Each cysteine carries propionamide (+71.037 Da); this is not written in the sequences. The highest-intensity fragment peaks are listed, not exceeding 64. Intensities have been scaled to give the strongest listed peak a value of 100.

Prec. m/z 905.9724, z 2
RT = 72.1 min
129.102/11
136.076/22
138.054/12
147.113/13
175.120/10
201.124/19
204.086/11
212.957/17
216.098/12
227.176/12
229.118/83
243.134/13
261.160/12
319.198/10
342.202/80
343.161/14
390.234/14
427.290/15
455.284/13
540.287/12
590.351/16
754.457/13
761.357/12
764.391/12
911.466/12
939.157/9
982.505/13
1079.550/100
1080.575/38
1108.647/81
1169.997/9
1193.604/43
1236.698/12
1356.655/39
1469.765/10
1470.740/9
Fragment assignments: 147.11: y1 +K | 319.20: y3 +TA | 390.23: y4 +A | 590.35: y6 +SL | 764.39: y7 +C | 911.47: y8 +F | 982.51: y9 +A | 1079.55: y10 +P | 540.29: y10(2+) | 1193.60: y11 +N | 1356.66: y12 +Y | 1469.77: y13 +L | 229.12: b2 +VE | 342.20: b3 +L | 455.28: b4 +L | 129.10: y1-H2O | 201.12: a2 | 427.29: a4 | 227.18: int LL | 243.13: int EL | 136.08: imm Y
Candidate: VELLYNPAFCSLATAK
Estimated confidence: confident, 99%
Error: -1.8 ppm
Explained intensity: 67%
Bonds covered: 12 of 15
Source protein: Complement C3 (C3, Q2UVX4)
Residues: 863-878
Protein's organism: Bos taurus
Observed mass: 1809.930 Da
Stretches of unproven order: V1-E2, S11-L12, T14-A15

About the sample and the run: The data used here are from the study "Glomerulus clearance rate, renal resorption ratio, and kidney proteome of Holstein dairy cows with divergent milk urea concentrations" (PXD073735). Sample from Bos taurus. Experimental condition: strain: German Holstein; material: kidney cortex and medulla; medium: total mixed ration, 15% crude protein. Digest: trypsin. Measurements were performed with Q Exactive HF as the instrument.